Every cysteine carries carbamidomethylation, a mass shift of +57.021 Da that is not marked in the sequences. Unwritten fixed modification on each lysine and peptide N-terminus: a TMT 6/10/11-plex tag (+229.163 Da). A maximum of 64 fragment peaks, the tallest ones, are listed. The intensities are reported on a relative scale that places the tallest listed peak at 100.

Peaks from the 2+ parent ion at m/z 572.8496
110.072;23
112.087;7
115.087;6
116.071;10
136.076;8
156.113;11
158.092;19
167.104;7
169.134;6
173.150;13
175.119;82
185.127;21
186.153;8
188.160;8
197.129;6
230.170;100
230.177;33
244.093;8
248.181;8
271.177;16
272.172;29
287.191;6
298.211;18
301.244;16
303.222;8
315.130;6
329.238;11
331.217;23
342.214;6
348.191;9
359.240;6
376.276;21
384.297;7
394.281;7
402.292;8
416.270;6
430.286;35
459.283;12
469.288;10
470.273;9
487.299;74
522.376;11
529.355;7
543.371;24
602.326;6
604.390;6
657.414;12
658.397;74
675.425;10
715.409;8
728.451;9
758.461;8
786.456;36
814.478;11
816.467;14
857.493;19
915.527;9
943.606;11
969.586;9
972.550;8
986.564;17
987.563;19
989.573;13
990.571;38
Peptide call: TVLDQALR [0.99]
Mods: only the fixed ones | Theoretical neutral mass: 1143.6815 Da | Bonds covered: 7 of 7 | Protein: Activating signal cointegrator 1 complex subunit 3 (ASCC3, Q8N3C0)
Peak annotations:
- 175.119: y1
- 359.240: y3
- 487.299: y4
- 602.326: y5
- 715.409: y6
- 814.478: y7
- 331.217: b1
- 430.286: b2
- 543.371: b3
- 658.397: b4
- 786.456: b5
- 857.493: b6
- 158.092: y1-NH3
- 271.177: y2-NH3
- 342.214: y3-NH3
- 469.288: y4-H2O
- 470.273: y4-NH3
- 303.222: a1
- 402.292: a2
- 758.461: a5
- 185.127: AL internal
- 244.093: DQ internal
- 315.130: DQA internal
- 112.087: imm. R-NH3
- 230.170: intact tag

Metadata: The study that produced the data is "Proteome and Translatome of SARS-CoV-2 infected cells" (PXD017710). Derived from Homo sapiens. Recorded for this sample: run type: fraction series; material: cells; fraction: 4. Digested with trypsin. MS/MS on Q Exactive HF, fragmentation by HCD.